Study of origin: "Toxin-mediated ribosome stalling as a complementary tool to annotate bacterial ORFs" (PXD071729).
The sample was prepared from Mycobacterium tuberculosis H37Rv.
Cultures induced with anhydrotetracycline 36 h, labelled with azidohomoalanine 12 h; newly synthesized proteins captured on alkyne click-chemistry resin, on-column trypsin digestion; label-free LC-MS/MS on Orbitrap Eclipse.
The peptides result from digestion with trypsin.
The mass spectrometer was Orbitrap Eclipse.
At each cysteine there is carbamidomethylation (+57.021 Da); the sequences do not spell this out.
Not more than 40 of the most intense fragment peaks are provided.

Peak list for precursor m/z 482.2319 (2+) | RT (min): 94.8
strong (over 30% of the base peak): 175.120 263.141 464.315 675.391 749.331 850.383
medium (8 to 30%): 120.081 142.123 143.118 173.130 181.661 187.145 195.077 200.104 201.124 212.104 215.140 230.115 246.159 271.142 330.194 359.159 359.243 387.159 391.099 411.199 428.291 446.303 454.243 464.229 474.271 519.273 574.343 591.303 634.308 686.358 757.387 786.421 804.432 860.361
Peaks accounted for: {"y1": 175.120, "y2": 246.159, "y3": 359.243, "y4": 519.273, "y5": 634.308, "y6": 749.331, "y7": 850.383, "b2": 215.140, "a2": 187.145}
Shortlist:
1) LTDDCIAR [99%]
Modifications: only the fixed ones | Calculated monoisotopic mass: 962.4491 Da | Share of listed intensity explained: 38% | Source protein: Uncharacterized protein Rv2001 (Rv2001, P9WLN5) | Location: 133-140 | Stretches of unproven order: none